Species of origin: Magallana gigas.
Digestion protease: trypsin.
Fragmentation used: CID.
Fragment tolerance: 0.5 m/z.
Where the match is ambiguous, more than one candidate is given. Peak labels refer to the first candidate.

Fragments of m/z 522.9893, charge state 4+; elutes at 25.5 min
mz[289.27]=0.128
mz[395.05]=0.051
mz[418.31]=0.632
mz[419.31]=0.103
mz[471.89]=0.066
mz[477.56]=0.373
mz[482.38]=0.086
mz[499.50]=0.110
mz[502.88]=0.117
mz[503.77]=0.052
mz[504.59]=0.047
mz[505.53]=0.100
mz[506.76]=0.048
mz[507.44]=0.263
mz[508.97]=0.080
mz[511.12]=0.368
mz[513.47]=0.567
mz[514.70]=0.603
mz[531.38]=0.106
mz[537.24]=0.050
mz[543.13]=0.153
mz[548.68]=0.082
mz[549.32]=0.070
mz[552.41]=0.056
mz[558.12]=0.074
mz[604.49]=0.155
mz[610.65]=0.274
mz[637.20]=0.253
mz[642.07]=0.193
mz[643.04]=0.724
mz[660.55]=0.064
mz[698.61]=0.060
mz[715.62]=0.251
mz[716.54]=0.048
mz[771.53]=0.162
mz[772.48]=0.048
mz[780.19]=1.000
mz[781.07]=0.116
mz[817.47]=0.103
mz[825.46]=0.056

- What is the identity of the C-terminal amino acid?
  Arginine, R.

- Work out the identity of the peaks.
  m/z 289.27: y2+
m/z 418.31: y3+
m/z 419.31: y3+ isotope
m/z 477.56: b11+++
m/z 531.38: y4+
m/z 610.65: y14+++
m/z 642.07: b10++
m/z 643.04: y15+++
m/z 660.55: y5+
m/z 715.62: b11++
m/z 780.19: b12++

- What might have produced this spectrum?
  YPLHENERENM[Oxidation]EIENR
Chance of being right: 0.98
Other candidates: none found

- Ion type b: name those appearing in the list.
  b10, b11 and b12.

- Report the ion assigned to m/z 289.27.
  m/z 289.27 = y2+; the last 2 residues (NR), charge 1+.